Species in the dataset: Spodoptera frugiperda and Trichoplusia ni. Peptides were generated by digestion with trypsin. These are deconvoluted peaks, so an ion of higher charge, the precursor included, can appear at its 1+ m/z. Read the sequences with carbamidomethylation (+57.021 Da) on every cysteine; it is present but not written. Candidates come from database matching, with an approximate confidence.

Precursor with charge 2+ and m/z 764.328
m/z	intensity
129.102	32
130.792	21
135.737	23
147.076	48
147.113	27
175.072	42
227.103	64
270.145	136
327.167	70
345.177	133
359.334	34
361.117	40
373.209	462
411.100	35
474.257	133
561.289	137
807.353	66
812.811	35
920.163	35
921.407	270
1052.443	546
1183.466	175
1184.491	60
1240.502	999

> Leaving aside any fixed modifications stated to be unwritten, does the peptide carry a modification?
None to report.

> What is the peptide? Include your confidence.
1) SSIGMMNDMSTPEK: confident

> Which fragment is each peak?
y11 = 1240.502; y9 = 1052.443; y3 = 373.209; y8 = 921.407; y5 = 561.289; b3-18 = 270.145; b4 = 345.177; y4 = 474.257; b4-18 = 327.167; y7 = 807.353; internal PE = 227.103; a2 = 147.076; b2 = 175.072; internal MND = 361.117; y1-18 = 129.102; y1 = 147.113